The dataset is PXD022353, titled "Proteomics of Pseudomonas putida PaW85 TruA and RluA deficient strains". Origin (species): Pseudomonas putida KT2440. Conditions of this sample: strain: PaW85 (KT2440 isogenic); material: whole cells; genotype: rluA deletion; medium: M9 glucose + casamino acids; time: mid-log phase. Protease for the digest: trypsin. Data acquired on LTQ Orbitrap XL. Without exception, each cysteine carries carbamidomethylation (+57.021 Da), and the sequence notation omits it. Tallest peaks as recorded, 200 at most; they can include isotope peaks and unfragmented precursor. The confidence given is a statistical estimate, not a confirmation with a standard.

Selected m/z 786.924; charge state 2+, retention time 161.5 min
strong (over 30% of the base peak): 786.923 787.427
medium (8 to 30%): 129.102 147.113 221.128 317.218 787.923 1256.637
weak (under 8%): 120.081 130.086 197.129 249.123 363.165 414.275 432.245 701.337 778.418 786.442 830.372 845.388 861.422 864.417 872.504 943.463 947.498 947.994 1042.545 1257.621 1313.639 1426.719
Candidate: MRNALDEIVVDGIK
Confidence in the match: near certain
Protein match: Biotin carboxylase (accC, Q88QD6)
Position in protein: 405-418
Species: Pseudomonas putida
Neutral mass: 1571.833 Da
Explained peaks: prec^2 (786.92), prec^2 13C (787.43), prec^2 13C2 (787.92), y3 (317.22), y1 (147.11), b11 (1256.64), y1-H2O (129.10), b12 (1313.64), b6 (701.34), b9 (1042.55), y1-NH3 (130.09), y4 (432.25), prec-NH3^2 (778.42), b13 (1426.72), b8 (943.46), y8 (872.50), b7 (830.37)